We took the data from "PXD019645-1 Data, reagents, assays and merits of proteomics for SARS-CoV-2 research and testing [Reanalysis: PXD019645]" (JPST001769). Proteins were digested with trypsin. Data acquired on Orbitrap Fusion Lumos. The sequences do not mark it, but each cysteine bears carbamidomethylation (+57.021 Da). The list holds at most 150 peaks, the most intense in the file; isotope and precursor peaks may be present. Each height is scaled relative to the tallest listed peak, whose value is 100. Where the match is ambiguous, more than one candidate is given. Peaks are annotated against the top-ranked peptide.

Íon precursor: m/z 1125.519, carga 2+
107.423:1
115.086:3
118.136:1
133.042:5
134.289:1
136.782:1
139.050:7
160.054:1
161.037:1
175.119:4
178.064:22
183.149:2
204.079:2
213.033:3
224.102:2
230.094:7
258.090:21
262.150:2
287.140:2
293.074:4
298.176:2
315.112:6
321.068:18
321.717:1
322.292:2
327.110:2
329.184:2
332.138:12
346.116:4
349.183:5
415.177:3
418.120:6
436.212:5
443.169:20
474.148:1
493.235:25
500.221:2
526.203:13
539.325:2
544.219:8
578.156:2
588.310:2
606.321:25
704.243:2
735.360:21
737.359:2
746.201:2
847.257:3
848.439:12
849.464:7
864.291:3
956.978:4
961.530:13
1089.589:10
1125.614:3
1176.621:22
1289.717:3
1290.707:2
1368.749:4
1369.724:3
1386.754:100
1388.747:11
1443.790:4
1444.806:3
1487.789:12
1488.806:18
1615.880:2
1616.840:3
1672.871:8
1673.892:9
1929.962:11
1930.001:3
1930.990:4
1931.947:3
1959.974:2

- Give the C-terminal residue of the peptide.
  R (arginine).

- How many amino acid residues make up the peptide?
  Length: 20 residues.

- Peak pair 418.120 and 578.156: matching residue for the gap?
  The separation is 160.036, consistent with cysteine (C) with carbamidomethylation at residue mass 160.031.

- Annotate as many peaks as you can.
  a1+ at 133.042; y1+ at 175.119; int(CP-CO) at 230.094; int(CP) at 258.090; y2+ at 262.150; a2+ at 293.074; int(PLS) at 298.176; int(PCG) at 315.112; b2+ at 321.068; int(LSQ) at 329.184; int(CGQ) at 346.116; y3+ at 349.183; b3+ at 418.120; y4+ at 436.212; int(PCGQ) at 443.169; y5+ at 493.235; int(PCGQT) at 544.219; b4+ at 578.156; y6-H2O+ at 588.310; y6+ at 606.321; y7+ at 735.360; b6-NH3+ at 746.201; b7-NH3+ at 847.257; y8+ at 848.439; y18-NH3++ at 956.978; y9+ at 961.530; y10+ at 1089.589; y11+ at 1176.621; y12+ at 1289.717; y13-H2O+ at 1368.749; y13-NH3+ at 1369.724; y13+ at 1386.754; y14+ at 1487.789; y15+ at 1615.880; y16+ at 1672.871; y18+ at 1929.962

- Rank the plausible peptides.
  CCPCGQTPLSQLLELGSSSR (prob. 0.99)

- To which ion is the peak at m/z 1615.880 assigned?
  m/z 1615.880: y15+, the last 15 residues (QTPLSQLLELGSSSR), charge 1+.

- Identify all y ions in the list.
  y1, y2, y3, y4, y5, y6, y7, y8, y9, y10, y11, y12, y13, y14, y15, y16 and y18.